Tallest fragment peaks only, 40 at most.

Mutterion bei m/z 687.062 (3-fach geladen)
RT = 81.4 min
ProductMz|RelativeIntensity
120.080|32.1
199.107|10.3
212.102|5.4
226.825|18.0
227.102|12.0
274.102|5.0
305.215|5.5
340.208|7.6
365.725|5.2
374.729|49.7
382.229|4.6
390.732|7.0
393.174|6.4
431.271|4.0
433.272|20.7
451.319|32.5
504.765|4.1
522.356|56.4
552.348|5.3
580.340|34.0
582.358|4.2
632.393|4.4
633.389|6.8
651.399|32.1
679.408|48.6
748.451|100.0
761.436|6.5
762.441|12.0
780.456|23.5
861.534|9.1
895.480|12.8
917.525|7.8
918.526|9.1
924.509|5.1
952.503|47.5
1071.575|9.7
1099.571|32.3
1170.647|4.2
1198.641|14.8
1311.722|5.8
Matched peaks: 748.451 = y4, 522.356 = y2, 374.729 = y4^2+, 679.408 = b3, 952.503 = b6, 580.340 = b2, 451.319 = y1, 1099.571 = b7, 651.399 = y3, 120.080 = imm. F, 780.456 = b4, 433.272 = b1, 1198.641 = b8, 895.480 = b5, 227.102 = internal PE, 762.441 = b4-H2O, 199.107 = internal PE-CO, 1071.575 = a7, 861.534 = y5, 633.389 = y3-H2O, 1311.722 = b9, 305.215 = whole tag, 552.348 = a2, 365.725 = y4-H2O^2+, 924.509 = a6, 274.102 = internal TDG, 1170.647 = a8, 431.271 = y5^2+
Proposed sequence: (tmtpro)-QFVTDGFVLPEAK(tmtpro) - 99%
Modifications: a TMTpro tag on the N-terminus and a TMTpro tag on K13 | Elemental formula: C84[13C]14H153N17[15N]4O26 | Calculated monoisotopic mass: 2058.1647 Da | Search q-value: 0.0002

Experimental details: Origin (species): Bdellovibrio bacteriovorus HD100. Recorded for this sample: strain: HD100 and K-12 MG1655; material: cell pellet; genotype: wild type; medium: Ca/HEPES buffer. Peptides were generated by digestion with trypsin. Spectrometer: Orbitrap Fusion Lumos.